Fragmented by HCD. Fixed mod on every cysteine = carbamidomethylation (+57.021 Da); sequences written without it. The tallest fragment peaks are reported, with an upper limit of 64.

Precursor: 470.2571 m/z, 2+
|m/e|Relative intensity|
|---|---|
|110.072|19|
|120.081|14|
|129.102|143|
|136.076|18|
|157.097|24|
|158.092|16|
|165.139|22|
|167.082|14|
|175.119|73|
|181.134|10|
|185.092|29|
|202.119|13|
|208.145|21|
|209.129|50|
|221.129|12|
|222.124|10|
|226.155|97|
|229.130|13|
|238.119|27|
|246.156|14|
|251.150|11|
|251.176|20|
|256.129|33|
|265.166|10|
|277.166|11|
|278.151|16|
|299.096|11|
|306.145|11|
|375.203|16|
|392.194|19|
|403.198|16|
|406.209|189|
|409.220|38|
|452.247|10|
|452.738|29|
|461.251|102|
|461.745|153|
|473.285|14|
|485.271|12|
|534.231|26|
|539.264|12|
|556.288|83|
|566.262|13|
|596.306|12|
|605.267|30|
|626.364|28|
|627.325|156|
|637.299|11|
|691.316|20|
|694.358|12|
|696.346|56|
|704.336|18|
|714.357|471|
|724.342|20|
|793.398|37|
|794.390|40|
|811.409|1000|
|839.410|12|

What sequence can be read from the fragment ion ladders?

Precursor m/z = 470.2571, charge = 2+, neutral mass = 938.500 Da.

y ladder, starting at 19.018 for water plus a proton, read from the C-terminus:
y1 175.119: +156.101 = R
y2 246.156: +71.037 = A
y3 409.220: +163.064 = Y
y4 556.288: +147.068 = F
y5 627.325: +71.037 = A
y6 714.357: +87.032 = S
y7 811.409: +97.052 = P
Delta mass, final y ion to intact peptide (MH+): 128.10 = K

Reading from the N-terminal end, the b series starts at a proton (1.007):
b2 226.155: +225.148 = possibly K + P (order not shown)
b ion 694.358: +468.203 = an unresolved gap
Taking water and the last b ion from MH+ leaves 227.14 = possibly A + R, or L/I + N, or Q + V (order not shown)

The peptide matched here is KPSAFYAR; its mass is calculated as 938.497 Da.

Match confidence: 99%
Marked peaks: 175.119 -> y1 | 246.156 -> y2 | 409.220 -> y3 | 556.288 -> y4 | 627.325 -> y5 | 714.357 -> y6 | 811.409 -> y7 | 406.209 -> y7^2 | 226.155 -> b2 | 694.358 -> b6 | 158.092 -> y1-NH3 | 229.130 -> y2-NH3 | 392.194 -> y3-NH3 | 539.264 -> y4-NH3 | 696.346 -> y6-H2O | 793.398 -> y7-H2O | 794.390 -> y7-NH3 | 208.145 -> b2-H2O | 209.129 -> b2-NH3 | 461.251 -> precursor-H2O^2 | 461.745 -> precursor-NH3^2 | 157.097 -> int(PS-CO) | 167.082 -> int(PS-H2O) | 185.092 -> int(PS) | 238.119 -> int(PSA-H2O) | 256.129 -> int(PSA) | 306.145 -> int(SAF) | 403.198 -> int(PSAF) | 566.262 -> int(PSAFY) | 637.299 -> int(PSAFYA) | 120.081 -> immonium F | 136.076 -> immonium Y